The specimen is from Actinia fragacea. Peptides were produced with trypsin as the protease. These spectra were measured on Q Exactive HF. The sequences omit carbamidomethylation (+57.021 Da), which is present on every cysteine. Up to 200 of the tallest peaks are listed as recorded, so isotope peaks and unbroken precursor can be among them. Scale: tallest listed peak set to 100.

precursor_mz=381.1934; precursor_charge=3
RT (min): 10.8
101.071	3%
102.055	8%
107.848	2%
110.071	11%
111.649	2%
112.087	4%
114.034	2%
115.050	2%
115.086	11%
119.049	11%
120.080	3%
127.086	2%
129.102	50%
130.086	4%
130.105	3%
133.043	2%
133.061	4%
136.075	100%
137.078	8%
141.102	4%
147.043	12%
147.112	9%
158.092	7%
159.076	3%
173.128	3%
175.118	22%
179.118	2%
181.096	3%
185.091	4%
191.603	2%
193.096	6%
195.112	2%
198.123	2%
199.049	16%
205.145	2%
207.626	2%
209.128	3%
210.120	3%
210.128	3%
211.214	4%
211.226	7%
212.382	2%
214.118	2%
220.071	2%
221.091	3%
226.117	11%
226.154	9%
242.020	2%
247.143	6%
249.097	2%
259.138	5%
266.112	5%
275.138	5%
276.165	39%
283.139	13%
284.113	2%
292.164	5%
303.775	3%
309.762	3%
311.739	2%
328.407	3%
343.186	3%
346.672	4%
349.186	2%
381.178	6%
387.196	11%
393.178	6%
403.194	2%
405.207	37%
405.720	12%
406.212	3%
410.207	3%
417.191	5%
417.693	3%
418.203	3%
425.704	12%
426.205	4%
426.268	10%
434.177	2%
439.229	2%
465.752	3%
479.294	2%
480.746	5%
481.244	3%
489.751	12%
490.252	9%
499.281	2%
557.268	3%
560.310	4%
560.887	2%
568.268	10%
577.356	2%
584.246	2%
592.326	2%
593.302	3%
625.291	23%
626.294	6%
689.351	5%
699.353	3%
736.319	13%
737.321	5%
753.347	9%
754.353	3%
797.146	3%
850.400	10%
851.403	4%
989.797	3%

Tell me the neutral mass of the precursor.
Subtract 1.00728 from the m/z and multiply the result by 3: 1140.558 Da.

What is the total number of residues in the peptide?
Residues: 9.

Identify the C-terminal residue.
R = arginine.

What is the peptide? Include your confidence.
YKPQGYETR
Estimated probability: 0.99

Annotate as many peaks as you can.
y1 175.12; y2 276.17; y3 405.21; y4 568.27; y5 625.29; y6 753.35; y7 850.40; y7++ 425.70; y8++ 489.75; b2 292.16; b3++ 195.11; b4++ 259.14; y1-NH3 158.09; y3-H2O 387.20; y6-NH3 736.32; y7-NH3++ 417.19; y8-H2O++ 480.75; b2-NH3 275.14; b5-NH3 557.27; int(GY-CO) 193.10; int(PQ-CO) 198.12; int(GY) 221.09; int(PQ) 226.12; int(KP) 226.15; int(PQG) 283.14; imm. Q 101.07; imm. E 102.06; imm. R-NH3 112.09; imm. Y 136.08; imm. Y isotope 137.08; y3 isotope 406.21; y7-NH3++ isotope 417.69; y7++ isotope 426.21; y8-H2O++ isotope 481.24; y8++ isotope 490.25; y5 isotope 626.29; y6-NH3 isotope 737.32; y6 isotope 754.35; y7 isotope 851.40

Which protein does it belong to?
Amyloid beta A4 precursor protein-binding family B member 1-interacting protein-like isoform X1 (LOC116299314, A0A6P8I998, Actinia tenebrosa), residues 628 to 636.

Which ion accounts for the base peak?
You are looking at imm. Y at m/z 136.075, which corresponds to the immonium ion of tyrosine.